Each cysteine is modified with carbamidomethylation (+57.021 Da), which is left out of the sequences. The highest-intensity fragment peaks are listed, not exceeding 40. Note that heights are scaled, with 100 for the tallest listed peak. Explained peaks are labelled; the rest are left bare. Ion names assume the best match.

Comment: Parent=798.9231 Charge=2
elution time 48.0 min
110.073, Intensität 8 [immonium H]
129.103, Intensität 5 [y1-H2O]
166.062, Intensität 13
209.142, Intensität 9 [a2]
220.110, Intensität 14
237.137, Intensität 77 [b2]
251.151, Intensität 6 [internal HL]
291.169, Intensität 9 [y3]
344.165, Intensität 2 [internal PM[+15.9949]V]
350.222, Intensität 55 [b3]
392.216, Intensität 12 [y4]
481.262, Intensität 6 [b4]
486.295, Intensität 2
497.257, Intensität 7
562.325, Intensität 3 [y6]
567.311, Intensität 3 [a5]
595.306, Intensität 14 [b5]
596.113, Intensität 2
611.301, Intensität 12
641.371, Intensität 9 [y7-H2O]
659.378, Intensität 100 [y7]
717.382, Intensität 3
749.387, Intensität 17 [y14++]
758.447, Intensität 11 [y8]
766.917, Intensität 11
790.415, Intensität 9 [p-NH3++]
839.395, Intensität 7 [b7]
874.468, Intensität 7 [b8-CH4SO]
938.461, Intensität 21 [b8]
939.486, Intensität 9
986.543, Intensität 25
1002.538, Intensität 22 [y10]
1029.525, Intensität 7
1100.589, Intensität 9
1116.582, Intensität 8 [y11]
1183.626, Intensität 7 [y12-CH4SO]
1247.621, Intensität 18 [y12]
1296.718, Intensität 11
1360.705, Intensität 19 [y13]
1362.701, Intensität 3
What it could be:
1. VHLMNPM[+15.9949]VPGLTGSK | moderate
2. VHLM[+15.9949]NPMVPGLTGSK | very weak
Same sequence; the site is what is uncertain.
Protein: Tyrosine--tRNA ligase, cytoplasmic (YARS1, P54577) | Protein positions: 208-222 | Organism: Homo sapiens | Measured neutral mass: 1595.832 Da

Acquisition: This one is from Homo sapiens. Proteins were digested with trypsin. Dissociation method: HCD.